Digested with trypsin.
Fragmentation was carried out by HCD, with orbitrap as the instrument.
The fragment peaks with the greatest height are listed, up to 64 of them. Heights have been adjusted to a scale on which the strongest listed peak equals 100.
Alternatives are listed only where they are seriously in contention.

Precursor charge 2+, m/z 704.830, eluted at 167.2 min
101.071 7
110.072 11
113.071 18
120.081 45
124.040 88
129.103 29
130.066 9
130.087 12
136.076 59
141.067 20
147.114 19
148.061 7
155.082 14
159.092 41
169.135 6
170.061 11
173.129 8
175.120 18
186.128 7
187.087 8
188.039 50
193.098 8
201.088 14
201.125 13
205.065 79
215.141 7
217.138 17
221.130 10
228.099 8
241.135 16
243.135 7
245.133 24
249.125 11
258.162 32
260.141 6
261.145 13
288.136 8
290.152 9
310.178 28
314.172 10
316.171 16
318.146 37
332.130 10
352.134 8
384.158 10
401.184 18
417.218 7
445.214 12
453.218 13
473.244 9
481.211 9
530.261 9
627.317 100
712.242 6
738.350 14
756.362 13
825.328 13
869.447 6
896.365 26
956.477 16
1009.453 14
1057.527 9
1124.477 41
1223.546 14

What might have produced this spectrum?
GM(ox)FTSIEPGYYK
ID confidence: 99%

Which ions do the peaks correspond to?
147.11 -> y1 | 310.18 -> y2 | 473.24 -> y3 | 530.26 -> y4 | 627.32 -> y5 | 756.36 -> y6 | 869.45 -> y7 | 956.48 -> y8 | 1057.53 -> y9 | 205.07 -> b2 | 352.13 -> b3 | 129.10 -> y1-H2O | 130.09 -> y1-NH3 | 738.35 -> y6-H2O | 141.07 -> b2-CH4SO | 288.14 -> b3-CH4SO | 318.15 -> PGY internal | 384.16 -> GYY internal | 481.21 -> PGYY internal | 120.08 -> imm. F | 136.08 -> imm. Y

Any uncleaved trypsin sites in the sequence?
No site was missed.

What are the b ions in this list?
b2 and b3.

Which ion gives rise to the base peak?
For m/z 627.317, the assignment is y5: the last 5 residues (PGYYK), charge 1+.

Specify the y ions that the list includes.
y1, y2, y3, y4, y5, y6, y7, y8 and y9.